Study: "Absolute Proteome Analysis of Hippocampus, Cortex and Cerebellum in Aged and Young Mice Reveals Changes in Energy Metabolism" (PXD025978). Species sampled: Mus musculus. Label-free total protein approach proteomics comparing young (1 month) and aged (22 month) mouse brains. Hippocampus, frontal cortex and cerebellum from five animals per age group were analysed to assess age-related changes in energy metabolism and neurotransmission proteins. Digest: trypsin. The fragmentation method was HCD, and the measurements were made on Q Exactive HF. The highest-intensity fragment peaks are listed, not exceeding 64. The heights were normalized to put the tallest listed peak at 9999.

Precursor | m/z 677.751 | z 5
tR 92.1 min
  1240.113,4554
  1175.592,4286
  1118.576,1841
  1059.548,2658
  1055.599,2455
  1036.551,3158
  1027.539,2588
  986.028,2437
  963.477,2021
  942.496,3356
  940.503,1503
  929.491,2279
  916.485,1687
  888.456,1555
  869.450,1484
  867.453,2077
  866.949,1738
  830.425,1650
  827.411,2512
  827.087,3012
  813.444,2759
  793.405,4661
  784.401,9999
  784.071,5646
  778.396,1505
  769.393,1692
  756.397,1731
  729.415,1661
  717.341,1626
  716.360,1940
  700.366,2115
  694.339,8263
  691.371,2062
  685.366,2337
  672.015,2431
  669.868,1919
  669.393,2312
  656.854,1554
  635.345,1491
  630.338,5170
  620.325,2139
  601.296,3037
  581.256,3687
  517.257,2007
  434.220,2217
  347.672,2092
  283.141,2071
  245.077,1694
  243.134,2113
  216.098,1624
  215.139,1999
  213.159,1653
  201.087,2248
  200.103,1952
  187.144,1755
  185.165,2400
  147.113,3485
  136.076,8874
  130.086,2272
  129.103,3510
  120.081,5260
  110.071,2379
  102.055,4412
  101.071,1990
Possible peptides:
* AQLGEDIRRIPIHNEDITYDELVLM[Oxidation]MQR [medium, 80%]
* AQLGEDIRRIPIHNEDITYDELVLMM[Oxidation]QR [very low, 10%]
Same sequence; the site is what is uncertain.
From protein: TFG protein (Tfg, Q9Z1A1); Position in protein: 15-42; Measured neutral mass: 3383.719 Da
Annotated peaks, taking the likeliest candidate:
- 784.401: b20+++ 13C
- 136.076: Y immonium
- 694.339: y5
- 784.071: b20+++
- 630.338: y5-CH4SO
- 793.405: y6
- 1240.113: b21++
- 102.055: E immonium
- 1175.592: b20++
- 581.256: y4
- 1036.551: b18++
- 827.087: b21+++
- 1027.539: b18-H2O++
- 986.028: b17++
- 110.071: H immonium
- 929.491: b16++
- 434.220: y3
- 347.672: y5++
- 691.371: b18+++
- 517.257: y4-CH4SO
- 101.071: Q immonium
- 200.103: b2
- 729.415: y6-CH4SO